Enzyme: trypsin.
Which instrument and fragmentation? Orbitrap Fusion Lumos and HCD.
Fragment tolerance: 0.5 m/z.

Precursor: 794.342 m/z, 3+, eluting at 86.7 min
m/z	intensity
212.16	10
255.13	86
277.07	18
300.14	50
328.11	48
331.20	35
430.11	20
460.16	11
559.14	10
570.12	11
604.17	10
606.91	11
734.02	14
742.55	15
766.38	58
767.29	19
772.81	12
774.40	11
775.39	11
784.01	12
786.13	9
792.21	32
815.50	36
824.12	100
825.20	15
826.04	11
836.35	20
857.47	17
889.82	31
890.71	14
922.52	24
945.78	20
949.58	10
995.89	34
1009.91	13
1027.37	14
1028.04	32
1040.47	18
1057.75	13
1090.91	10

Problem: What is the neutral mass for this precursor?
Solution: M = (m/z − 1.00728) × 3 = 2380.004 Da.

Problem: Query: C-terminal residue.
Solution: K (lysine).

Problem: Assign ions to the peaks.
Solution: 300.14 (a2), 328.11 (b2), 331.20 (y3), 460.16 (y4), 604.17 (b4), 775.39 (y13++), 824.12 (y14++), 836.35 (y7), 889.82 (y15++), 949.58 (y8), 1027.37 (y17++)

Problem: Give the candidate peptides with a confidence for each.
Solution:
#1 C(nem)VFEMPNENDKLNDM(ox)EPSK, 0.98

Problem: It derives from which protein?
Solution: Vesicle-associated membrane protein-associated protein A (VAPA, Q9P0L0, Homo sapiens), residues 128 to 146 (not unique: other genes encoding it, 1).

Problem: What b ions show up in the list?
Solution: b2 and b4.

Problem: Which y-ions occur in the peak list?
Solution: y3, y4, y7, y8, y13, y14, y15 and y17.